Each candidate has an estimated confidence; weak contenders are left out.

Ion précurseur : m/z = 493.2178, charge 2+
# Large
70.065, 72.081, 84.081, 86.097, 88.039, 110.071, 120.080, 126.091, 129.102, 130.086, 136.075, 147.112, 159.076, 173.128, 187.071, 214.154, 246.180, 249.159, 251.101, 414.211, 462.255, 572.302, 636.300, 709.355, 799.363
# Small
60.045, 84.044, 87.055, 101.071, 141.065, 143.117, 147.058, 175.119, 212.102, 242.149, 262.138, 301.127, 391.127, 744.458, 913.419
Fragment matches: 147.112 (y1); 246.180 (y2); 462.255 (y4); 636.300 (y5); 799.363 (y6); 187.071 (b2); 129.102 (y1-H2O); 130.086 (y1-NH3); 88.039 (a1); 159.076 (a2); 391.127 (int(C(+71.04)SE)); 60.045 (immonium S); 72.081 (immonium V); 84.044 (immonium E-H2O); 84.081 (immonium K-NH3); 136.075 (immonium Y)
ID: DAYC(+71.04)SEVK
Probability: 99%
Mods: propionamide on C4
Calculated monoisotopic mass: 984.4222 Da
From protein: Microtubule-associated protein 1B (MAP1B, P46821)
Taxon: Homo sapiens

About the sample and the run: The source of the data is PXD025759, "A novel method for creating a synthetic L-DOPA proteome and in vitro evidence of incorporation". Material from Homo sapiens was analysed. Digestion was done with trypsin. Measurements were performed with Q Exactive as the instrument.